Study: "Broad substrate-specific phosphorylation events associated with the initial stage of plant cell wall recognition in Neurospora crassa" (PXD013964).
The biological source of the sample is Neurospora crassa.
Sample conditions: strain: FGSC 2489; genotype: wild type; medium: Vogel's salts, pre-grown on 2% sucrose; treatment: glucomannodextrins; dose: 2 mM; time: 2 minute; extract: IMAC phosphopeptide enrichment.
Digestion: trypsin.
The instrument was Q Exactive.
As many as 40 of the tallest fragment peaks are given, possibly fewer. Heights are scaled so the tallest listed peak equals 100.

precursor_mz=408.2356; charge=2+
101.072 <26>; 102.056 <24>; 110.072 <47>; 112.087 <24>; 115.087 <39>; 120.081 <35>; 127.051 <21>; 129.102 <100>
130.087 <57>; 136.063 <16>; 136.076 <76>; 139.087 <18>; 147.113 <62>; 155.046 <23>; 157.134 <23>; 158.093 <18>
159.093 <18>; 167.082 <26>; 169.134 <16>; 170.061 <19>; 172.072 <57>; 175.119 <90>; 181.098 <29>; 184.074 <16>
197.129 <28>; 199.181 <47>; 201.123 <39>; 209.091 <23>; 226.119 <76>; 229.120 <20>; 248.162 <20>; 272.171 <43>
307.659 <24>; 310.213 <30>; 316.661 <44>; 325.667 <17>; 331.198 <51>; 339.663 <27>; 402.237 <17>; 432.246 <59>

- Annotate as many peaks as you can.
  {"147.11": "y1", "248.16": "y2", "432.25": "y4", "172.07": "b2", "129.10": "y1-H2O", "130.09": "y1-NH3", "155.05": "b2-NH3"}

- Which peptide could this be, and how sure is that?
  GNVLPSTK
ID confidence: 0.99